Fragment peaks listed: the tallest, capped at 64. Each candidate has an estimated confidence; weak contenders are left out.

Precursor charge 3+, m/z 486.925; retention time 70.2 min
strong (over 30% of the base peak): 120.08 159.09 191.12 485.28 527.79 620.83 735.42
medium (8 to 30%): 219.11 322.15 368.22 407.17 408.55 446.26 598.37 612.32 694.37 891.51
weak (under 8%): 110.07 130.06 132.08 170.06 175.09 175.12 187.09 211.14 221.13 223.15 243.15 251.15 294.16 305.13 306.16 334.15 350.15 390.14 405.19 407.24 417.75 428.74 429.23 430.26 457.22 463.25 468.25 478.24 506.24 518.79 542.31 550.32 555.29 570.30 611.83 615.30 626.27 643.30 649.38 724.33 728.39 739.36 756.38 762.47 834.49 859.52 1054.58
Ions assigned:
  175.12 y1 +R
  485.28 y4 +PNV
  243.15 y4 2+
  598.37 y5 +L
  735.42 y6 +H
  368.22 y6 2+
  834.49 y7 +V
  417.75 y7 2+
  891.51 y8 +G
  446.26 y8 2+
  1054.58 y9 +Y
  527.79 y9 2+
  620.83 y10 2+ +W
  694.37 y11 2+ +F
  463.25 y11 3+
  219.11 b2 +AF
  405.19 b3 +W
  468.25 y4-NH3
  612.32 y10-NH3 2+
  191.12 a2
  211.14 int(LP)
  223.15 int(HL-CO)
  251.15 int(HL)
  294.16 int(GVH)
  306.16 int(FW-CO)
  322.15 int(WY-CO)
  334.15 int(FW)
  350.15 int(WY)
  407.17 int(WYG)
  407.24 int(GVHL)
  457.22 int(YGVH)
  506.24 int(WYGV)
  110.07 imm(H)
  120.08 imm(F)
  159.09 imm(W)
Assignment: AFWYGVHLPNVR (prob. 99%)
Modifications: none; Chemical formula: C71H99N19O15; Theoretical neutral mass: 1457.7568 Da; Cleavages seen: 9 of 11; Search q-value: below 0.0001; Precursor neutral mass: 1457.753 Da; Residues whose order the peaks leave open: P9-V11

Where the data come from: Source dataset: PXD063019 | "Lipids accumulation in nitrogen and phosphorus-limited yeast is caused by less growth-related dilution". The study's record names Yarrowia lipolytica and Rhodotorula toruloides. The sample: strain: IFO0880; material: cells; method: label-free data-dependent acquisition, Orbitrap Fusion Lumos. Peptides were produced with trypsin as the protease. The data were collected using HCD fragmentation.